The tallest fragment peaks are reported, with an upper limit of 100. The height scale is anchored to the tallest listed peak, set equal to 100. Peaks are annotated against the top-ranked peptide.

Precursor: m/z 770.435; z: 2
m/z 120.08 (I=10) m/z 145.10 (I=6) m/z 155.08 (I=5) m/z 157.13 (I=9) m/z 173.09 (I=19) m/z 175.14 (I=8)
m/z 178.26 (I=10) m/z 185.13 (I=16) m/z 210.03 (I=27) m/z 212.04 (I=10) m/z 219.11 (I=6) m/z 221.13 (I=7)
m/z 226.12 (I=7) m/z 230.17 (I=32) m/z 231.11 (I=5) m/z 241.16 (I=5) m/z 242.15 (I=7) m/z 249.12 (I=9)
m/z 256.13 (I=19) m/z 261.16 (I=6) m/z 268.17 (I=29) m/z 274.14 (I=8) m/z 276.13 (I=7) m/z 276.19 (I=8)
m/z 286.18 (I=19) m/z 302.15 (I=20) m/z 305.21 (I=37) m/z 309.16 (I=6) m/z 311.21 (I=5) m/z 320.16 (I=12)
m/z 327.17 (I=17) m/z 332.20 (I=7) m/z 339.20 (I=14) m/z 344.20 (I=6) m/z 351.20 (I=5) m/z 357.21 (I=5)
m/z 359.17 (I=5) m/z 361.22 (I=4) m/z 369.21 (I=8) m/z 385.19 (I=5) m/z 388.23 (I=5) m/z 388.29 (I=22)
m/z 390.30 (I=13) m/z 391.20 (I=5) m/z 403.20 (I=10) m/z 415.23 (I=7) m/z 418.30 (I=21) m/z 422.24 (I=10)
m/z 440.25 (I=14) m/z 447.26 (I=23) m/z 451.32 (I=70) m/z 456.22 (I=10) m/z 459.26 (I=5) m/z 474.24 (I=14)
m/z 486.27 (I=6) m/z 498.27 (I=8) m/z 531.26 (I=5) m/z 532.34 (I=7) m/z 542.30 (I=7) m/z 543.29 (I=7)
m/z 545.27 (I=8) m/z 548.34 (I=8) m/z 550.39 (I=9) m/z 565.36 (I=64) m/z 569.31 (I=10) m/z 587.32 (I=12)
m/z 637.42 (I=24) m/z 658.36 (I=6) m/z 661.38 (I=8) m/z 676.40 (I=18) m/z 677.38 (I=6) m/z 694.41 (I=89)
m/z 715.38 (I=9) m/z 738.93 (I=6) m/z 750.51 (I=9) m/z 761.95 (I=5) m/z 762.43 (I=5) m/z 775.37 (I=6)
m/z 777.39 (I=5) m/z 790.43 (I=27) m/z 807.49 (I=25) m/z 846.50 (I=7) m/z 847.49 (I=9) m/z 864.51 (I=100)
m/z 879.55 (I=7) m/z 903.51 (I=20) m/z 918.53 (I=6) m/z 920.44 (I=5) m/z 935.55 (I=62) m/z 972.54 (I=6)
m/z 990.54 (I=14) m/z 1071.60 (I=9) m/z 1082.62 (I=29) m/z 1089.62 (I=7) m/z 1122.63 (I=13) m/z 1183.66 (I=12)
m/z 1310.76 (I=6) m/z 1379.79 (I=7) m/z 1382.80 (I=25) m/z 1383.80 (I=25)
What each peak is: y(1) +K[+304.2071] (451.32) | y(2) +N (565.36) | y(3) +E (694.41) | y(4) +I (807.49) | y(5) +G (864.51) | y(6) +A (935.55) | y(7) +F (1082.62) | y(8) +T (1183.66) | b(2) +LA (185.13) | b(3) +T (286.18) | b(4) +A (357.21) | y(2)-NH3 (548.34) | y(3)-H2O (676.40) | y(3)-NH3 (677.38) | y(5)-H2O (846.50) | y(5)-NH3 (847.49) | y(6)-NH3 (918.53) | b(3)-H2O (268.17) | b(4)-H2O (339.20) | b(5)-H2O (440.25) | b(6)-H2O (587.32) | b(7)-H2O (658.36) | b(8)-H2O (715.38) | a(2) (157.13) | AT-CO internal (145.10) | AT-H2O internal (155.08) | AT internal (173.09) | FA internal (219.11) | TF-CO internal (221.13) | TF-H2O internal (231.11) | AGI internal (242.15) | TF internal (249.12) | TAT-H2O internal (256.13) | TAT internal (274.14) | FAG internal (276.13) | ATF-H2O internal (302.15) | ATF internal (320.16) | ATFA internal (391.20) | imm. F (120.08) | whole tag (305.21)
Possible peptides:
- LATATFAGIENK[+304.2071]: 0.90
Calculated mass: 1538.8629 Da
Cleavages seen: 10 of 11
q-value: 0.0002
Protein match: Electrogenic aspartate/glutamate antiporter SLC25A12, mitochondrial (Slc25a12, Q8BH59)
Order not shown by the fragments: L1-A2

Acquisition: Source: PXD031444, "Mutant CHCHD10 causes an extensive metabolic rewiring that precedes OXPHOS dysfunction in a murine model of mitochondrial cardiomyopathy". The sample material stems from Mus musculus. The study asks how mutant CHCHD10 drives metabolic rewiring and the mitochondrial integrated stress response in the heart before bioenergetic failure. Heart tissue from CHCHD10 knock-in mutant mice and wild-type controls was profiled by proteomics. Experimental condition: material: heart. The digesting enzyme was trypsin. The measurements used Orbitrap Fusion Lumos as the mass spectrometer and HCD for fragmentation.